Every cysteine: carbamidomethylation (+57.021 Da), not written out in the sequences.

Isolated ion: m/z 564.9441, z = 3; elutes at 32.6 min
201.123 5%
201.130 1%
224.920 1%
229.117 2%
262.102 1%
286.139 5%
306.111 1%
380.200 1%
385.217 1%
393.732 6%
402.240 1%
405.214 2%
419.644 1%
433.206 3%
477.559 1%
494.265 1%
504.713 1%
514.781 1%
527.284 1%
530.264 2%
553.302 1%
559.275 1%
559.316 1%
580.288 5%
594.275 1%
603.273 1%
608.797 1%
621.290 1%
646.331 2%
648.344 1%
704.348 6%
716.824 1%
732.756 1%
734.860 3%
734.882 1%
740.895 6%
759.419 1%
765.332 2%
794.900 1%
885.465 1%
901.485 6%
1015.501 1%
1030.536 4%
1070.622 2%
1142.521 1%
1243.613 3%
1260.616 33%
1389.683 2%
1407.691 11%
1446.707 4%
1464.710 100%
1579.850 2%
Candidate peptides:
1. DLGFTEEDRVENIR (99%)
Modified residues: none; Cleavages seen: 8 of 13; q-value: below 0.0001; Observed mass: 1691.810 Da; Residues the ladder does not order: D1-L2, R9-E11, N12-R14
Peaks accounted for: 201.123 a2, 229.117 b2, 286.139 b3, 385.217 y3-NH3, 393.732 y6 2+, 402.240 y3, 405.214 a4, 433.206 b4, 559.275 parent-NH3 3+, 580.288 y9 2+, 704.348 y11 2+, 901.485 y7, 1030.536 y8, 1260.616 y10, 1389.683 y11-H2O, 1407.691 y11, 1446.707 y12-H2O, 1464.710 y12

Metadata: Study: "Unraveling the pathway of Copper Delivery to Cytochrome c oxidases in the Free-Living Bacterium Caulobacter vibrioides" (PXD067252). Taxon: Caulobacter vibrioides NA1000. Sample conditions: strain: NA1000; material: whole cells. Digest: trypsin. The peptides were measured on timsTOF Pro.